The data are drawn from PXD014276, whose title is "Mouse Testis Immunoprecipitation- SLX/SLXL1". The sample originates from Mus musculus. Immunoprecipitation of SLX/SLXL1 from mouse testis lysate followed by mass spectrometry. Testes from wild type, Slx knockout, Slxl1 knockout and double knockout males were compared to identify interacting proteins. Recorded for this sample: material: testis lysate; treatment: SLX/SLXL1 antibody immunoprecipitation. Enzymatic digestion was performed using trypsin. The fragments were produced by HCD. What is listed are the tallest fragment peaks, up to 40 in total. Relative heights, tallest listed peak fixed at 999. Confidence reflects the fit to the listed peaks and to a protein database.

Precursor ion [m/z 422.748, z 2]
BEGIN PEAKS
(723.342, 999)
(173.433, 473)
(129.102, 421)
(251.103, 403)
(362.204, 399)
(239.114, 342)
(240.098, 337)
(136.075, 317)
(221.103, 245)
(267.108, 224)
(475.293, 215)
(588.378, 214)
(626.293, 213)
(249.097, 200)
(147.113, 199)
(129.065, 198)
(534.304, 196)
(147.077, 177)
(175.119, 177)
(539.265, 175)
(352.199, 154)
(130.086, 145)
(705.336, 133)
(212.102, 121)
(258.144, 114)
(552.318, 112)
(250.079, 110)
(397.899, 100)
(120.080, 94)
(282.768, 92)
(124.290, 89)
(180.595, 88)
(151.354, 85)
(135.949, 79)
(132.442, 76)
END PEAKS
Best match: QQLLSQK
Probability correct: 0.98
Modified residues: none
Matched intensity: 34%
Bonds covered: 4 of 6
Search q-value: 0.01
From protein: CDK5 regulatory subunit-associated protein 2 (Cdk5rap2, Q8K389)
Residues: 1551-1557
Order not fixed by the main ion series: S5-Q6
Fragment matches: {"129.10": "y1-H2O", "362.20": "y3", "239.11": "b2-H2O", "240.10": "b2-NH3", "475.29": "y4", "588.38": "y5", "147.11": "y1", "352.20": "b3-H2O", "130.09": "y1-NH3", "258.14": "y2-NH3", "552.32": "b5-H2O"}